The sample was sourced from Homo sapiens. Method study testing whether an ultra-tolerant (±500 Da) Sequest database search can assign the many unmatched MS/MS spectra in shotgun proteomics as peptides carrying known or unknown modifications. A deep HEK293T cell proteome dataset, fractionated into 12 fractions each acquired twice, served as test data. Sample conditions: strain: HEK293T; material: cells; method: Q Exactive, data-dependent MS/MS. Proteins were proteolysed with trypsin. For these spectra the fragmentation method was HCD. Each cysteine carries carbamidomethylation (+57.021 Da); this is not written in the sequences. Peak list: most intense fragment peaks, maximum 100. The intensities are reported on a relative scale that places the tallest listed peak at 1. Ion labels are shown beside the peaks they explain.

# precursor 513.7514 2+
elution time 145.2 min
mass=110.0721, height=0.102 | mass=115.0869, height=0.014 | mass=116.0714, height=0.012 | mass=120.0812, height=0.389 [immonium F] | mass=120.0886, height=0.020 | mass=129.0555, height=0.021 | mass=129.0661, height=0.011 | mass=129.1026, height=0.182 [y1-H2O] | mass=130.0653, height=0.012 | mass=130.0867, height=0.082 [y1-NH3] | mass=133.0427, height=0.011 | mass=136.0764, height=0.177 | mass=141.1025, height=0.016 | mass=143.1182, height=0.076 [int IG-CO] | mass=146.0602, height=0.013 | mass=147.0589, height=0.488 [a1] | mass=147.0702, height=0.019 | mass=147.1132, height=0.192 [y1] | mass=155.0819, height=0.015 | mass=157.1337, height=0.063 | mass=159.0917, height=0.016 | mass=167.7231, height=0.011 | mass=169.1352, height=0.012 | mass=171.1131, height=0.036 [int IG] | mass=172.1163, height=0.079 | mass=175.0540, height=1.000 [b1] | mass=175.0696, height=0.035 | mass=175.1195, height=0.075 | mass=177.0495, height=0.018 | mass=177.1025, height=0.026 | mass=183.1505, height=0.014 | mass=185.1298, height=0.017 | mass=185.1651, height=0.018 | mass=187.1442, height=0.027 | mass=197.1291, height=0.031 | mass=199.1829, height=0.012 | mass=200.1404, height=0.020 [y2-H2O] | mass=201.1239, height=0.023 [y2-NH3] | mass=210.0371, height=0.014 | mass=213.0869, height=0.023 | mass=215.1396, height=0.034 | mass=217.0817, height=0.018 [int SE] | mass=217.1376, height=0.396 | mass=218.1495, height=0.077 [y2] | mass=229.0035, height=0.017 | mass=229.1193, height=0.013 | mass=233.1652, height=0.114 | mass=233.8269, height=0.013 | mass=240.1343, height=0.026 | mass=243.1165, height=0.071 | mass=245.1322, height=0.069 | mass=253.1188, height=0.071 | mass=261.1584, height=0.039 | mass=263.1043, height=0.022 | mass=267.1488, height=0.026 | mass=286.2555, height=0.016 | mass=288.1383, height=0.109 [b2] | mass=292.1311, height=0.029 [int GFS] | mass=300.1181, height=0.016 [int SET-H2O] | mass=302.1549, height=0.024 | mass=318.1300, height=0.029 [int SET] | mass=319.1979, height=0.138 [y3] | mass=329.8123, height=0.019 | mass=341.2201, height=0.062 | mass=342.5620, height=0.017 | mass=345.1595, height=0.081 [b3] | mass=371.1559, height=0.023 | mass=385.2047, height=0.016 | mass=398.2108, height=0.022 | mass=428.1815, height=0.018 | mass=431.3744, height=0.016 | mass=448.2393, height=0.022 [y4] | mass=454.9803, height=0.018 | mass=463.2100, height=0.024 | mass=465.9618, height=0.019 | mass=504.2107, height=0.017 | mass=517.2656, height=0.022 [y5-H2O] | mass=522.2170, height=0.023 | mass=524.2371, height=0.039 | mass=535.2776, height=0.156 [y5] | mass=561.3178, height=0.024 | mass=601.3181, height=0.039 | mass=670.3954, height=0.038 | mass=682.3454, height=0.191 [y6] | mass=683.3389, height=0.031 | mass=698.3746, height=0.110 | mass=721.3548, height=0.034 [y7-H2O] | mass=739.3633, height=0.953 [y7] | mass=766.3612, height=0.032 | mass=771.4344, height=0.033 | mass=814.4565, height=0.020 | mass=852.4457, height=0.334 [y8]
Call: [Carbamyl]-MIGFSETAK [99%]
Modified residues: carbamylation on the N-terminus
Monoisotopic mass: 1025.4852 Da
Organism: Homo sapiens
Stretches of unproven order: none